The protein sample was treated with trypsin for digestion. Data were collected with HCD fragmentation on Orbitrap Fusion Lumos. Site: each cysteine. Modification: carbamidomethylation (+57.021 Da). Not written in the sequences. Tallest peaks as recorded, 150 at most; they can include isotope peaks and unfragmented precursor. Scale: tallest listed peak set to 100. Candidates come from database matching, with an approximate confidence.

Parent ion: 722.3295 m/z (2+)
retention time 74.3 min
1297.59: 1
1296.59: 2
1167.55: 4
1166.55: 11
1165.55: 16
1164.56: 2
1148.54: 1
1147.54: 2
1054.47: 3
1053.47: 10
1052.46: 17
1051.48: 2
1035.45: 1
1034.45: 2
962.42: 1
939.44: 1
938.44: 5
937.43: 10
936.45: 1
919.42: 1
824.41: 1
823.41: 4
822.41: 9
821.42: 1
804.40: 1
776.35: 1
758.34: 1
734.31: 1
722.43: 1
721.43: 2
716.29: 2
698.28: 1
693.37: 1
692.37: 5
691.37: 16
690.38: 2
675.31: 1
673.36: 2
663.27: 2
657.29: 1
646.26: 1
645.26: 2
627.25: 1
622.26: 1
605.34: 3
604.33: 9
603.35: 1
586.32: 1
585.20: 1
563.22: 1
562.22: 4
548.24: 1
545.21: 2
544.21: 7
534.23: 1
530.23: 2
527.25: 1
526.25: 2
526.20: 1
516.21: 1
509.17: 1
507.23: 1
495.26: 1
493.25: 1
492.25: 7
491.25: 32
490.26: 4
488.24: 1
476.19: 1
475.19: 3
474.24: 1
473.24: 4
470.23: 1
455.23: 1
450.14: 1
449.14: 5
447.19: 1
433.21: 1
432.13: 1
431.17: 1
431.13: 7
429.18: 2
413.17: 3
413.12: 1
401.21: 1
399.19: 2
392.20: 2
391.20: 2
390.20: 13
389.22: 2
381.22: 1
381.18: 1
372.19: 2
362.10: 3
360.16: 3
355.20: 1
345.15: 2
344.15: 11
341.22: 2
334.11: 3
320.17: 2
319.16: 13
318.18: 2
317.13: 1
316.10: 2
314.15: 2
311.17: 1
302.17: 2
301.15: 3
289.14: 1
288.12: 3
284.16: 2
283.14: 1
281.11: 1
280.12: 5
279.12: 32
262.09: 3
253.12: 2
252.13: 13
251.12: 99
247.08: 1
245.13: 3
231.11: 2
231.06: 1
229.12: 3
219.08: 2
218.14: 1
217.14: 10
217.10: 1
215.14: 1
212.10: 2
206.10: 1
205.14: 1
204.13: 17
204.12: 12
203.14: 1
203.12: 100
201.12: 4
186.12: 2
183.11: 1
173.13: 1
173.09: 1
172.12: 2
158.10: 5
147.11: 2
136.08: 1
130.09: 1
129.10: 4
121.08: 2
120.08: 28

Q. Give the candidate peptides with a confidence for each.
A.
1. FMLDDMSITAN(+0.98)GK	near certain, 98%

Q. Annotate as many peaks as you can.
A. 120.08 F immonium, 121.08 F immonium M+1, 129.10 y1-H2O+, 130.09 y1-NH3+, 147.11 y1+, 173.09 internal TA, 173.13 internal SI-CO, 183.11 internal SI-H2O, 186.12 y2-H2O+, 201.12 internal SI, 204.13 y2+, 205.14 y2+ M+1, 215.14 internal IT, 217.14 internal ML-CO, 218.14 internal ML-CO M+1, 219.08 internal MS, 229.12 internal LD, 231.06 internal DD, 245.13 internal ML, 247.08 internal DM, 251.12 a2+, 252.13 a2+ M+1, 279.12 b2+, 280.12 b2+ M+1, 284.16 internal SIT-H2O, 288.12 internal TAN(+0.98), 301.15 y3-H2O+, 302.17 internal SIT, 316.10 internal DMS-H2O, 319.16 y3+, 320.17 y3+ M+1, 334.11 internal DMS, 344.15 internal LDD, 345.15 internal LDD M+1, 360.16 internal MLD, 362.10 internal DDM, 372.19 y4-H2O+, 390.20 y4+, 391.20 y4+ M+1, 401.21 internal ITAN(+0.98), 433.21 internal MSIT, 447.19 internal DMSI, 449.14 internal DDMS, 450.14 internal DDMS M+1, 473.24 y5-H2O+, 474.24 y5-H2O+ M+1, 475.19 internal MLDD, 476.19 internal MLDD M+1, 491.25 y5+, 492.25 y5+ M+1, 493.25 y5+ M+2, 507.23 b4+, 586.32 y6-H2O+, 604.33 y6+, 605.34 y6+ M+1, 622.26 b5+, 673.36 y7-H2O+, 691.37 y7+, 692.37 y7+ M+1, 693.37 y7+ M+2, 804.40 y8-H2O+, 822.41 y8+, 823.41 y8+ M+1, 824.41 y8+ M+2, 919.42 y9-H2O+, 937.43 y9+, 938.44 y9+ M+1, 939.44 y9+ M+2, 1034.45 y10-H2O+, 1035.45 y10-H2O+ M+1, 1052.46 y10+, 1053.47 y10+ M+1, 1054.47 y10+ M+2, 1147.54 y11-H2O+, 1148.54 y11-H2O+ M+1, 1165.55 y11+, 1166.55 y11+ M+1, 1167.55 y11+ M+2, 1296.59 y12+, 1297.59 y12+ M+1

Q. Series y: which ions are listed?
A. y1, y2, y3, y4, y5, y6, y7, y8, y9, y10, y11 and y12.

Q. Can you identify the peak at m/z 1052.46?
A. The peak at m/z 1052.46 belongs to y10+, i.e. the last 10 residues (DDMSITANGK), charge 1+.

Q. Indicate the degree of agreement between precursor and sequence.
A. The error is +1.6 ppm, given a calculated m/z of 722.3284.